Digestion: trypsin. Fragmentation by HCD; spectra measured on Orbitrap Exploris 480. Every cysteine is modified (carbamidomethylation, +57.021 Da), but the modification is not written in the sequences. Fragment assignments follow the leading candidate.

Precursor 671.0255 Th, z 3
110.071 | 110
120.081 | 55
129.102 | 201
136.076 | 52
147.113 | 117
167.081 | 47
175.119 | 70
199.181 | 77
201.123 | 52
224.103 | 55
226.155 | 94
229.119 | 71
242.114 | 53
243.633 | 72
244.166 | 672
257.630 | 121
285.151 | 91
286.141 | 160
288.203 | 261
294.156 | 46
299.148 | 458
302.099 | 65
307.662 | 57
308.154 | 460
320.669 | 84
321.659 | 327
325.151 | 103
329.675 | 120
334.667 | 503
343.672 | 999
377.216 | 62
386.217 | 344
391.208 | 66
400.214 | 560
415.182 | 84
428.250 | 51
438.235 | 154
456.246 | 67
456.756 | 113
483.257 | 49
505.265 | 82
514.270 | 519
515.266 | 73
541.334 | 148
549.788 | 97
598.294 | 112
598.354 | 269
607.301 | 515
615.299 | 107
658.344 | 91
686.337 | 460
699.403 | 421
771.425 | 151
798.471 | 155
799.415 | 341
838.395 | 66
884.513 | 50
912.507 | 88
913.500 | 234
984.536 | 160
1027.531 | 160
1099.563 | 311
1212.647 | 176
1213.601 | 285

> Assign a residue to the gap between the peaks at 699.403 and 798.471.
Gap of 99.068 observed, consistent with residue mass 99.068 for valine (V).

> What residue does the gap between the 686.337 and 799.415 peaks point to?
The step is 113.078; leucine or isoleucine (L/I) has residue mass 113.084 and matches it.

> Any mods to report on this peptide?
Modifications to report: none.

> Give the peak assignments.
  110.071 immonium H
  129.102 y1-H2O
  136.076 immonium Y
  147.113 y1
  201.123 int VT
  224.103 int GPS-H2O
  226.155 y2-H2O
  229.119 int LD
  242.114 int GPS
  244.166 y2
  257.630 b4++
  286.141 int ADV
  299.148 b5-H2O++
  302.099 int DAD
  308.154 b5++
  334.667 b6-H2O++
  343.672 b6++
  391.208 b7-H2O++
  400.214 b7++
  415.182 int LDAD
  456.756 b8++
  505.265 b9-H2O++
  514.270 b9++
  541.334 y5
  549.788 b10++
  598.294 b11-H2O++
  598.354 y6
  607.301 b11++
  615.299 b5
  658.344 a6
  686.337 b6
  699.403 y7
  771.425 a7
  798.471 y8
  799.415 b7
  884.513 a8
  912.507 b8
  913.500 y9
  984.536 y10
  1027.531 b9
  1099.563 y11
  1212.647 y12
  1213.601 b11

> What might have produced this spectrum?
RGYHTAILDADVTGPSIPK (0.99)

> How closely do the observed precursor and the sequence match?
A theoretical m/z of 671.0251 puts the error at +0.6 ppm.